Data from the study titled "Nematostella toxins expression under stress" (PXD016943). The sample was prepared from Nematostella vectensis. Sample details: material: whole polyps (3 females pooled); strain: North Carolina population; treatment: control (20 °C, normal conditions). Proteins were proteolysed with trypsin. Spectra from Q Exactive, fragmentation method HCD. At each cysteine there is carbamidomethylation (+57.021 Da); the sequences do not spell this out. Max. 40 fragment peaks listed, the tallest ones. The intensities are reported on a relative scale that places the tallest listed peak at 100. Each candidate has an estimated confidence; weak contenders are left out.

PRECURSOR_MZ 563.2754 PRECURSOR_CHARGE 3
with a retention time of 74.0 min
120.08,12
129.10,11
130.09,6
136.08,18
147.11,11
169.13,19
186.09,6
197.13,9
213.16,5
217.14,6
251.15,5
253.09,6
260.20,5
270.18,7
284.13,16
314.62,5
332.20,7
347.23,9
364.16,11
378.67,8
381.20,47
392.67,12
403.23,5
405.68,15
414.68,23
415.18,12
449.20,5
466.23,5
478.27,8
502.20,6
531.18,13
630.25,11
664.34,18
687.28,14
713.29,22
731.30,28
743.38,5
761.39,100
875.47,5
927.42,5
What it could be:
  YDHDVTPVPGEMSLK (high, 99%)
Modified residues: none; Molecular formula: C74H114N18O25S; Theoretical neutral mass: 1686.7923 Da; Share of listed intensity explained: 76%; Bond coverage: 10 of 14; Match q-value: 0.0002; Protein match: PH domain-containing protein (NEMVEDRAFT_v1g239456, A7RMV2); Position in protein: 360-374; Organism: Nematostella vectensis; Neutral mass: 1686.804 Da; Stretches of unproven order: Y1-D4, G10-E11
Labelled peaks:
ion	m/z
y1-18	129.10
y1-17	130.09
immonium Y	136.08
y1	147.11
internal PV-28	169.13
internal PV	197.13
internal DH	253.09
y2	260.20
internal PGE	284.13
y3	347.23
y7^2	381.20
b7-18^2	405.68
b7^2	414.68
y4	478.27
internal PGEMS	502.20
b4	531.18
b5	630.25
y6	664.34
b6-18	713.29
b6	731.30
y7-18	743.38
y7	761.39
b8	927.42